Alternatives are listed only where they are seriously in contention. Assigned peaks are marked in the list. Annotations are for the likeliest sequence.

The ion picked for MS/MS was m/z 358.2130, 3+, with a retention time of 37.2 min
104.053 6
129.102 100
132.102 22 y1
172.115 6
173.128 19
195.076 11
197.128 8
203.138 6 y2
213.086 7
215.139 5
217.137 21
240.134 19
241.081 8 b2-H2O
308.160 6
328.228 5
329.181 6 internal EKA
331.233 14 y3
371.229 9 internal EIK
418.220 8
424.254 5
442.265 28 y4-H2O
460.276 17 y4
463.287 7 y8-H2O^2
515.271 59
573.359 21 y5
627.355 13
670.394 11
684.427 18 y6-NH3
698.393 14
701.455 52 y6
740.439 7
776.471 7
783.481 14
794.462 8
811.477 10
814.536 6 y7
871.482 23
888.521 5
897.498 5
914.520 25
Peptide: EEIKLEKAL
Probability: 99%
PTMs: none | Molecular formula: C48H85N11O16 | Precursor mass error: -0.4 ppm | Cleavages seen: 7 of 8 | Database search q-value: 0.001

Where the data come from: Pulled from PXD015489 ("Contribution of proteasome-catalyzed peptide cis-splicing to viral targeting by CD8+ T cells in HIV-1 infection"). Species of origin: Homo sapiens. Was there a digestion step? No, the peptides were measured without protease treatment. Measured on Orbitrap Fusion Lumos.